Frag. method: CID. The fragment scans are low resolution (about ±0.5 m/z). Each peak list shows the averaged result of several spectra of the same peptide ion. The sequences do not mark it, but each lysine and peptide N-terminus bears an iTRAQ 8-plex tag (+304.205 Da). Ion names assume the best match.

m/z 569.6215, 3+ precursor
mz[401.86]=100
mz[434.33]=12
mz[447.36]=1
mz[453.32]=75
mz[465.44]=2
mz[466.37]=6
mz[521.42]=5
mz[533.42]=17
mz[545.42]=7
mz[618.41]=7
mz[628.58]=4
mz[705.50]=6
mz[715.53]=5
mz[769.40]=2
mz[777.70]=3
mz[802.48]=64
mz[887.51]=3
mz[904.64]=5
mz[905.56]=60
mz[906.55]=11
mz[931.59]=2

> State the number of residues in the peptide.
Peptide length = 13 residues.

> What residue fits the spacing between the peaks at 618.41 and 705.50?
The interval measures 87.09 and matches serine (S), residue mass 87.03.

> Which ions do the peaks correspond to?
401.86 [y8++]; 434.33 [b1]; 453.32 [b5++]; 466.37 [y9++]; 521.42 [y10-H2O++]; 533.42 [b2]; 545.42 [b7++]; 618.41 [y6]; 628.58 [y12-H2O++]; 705.50 [y7]; 802.48 [y8]; 887.51 [b5-H2O]; 905.56 [b5]; 906.55 [b5 M+1]; 931.59 [y9]

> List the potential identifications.
EVDQEPSGEGVTR
Probability: 99%

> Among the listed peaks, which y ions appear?
y6, y7, y8 and y9.

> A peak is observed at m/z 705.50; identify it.
The peak at m/z 705.50 belongs to y7, i.e. the last 7 residues (SGEGVTR), charge 1+.

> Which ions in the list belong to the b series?
b1, b2, b5 and b7.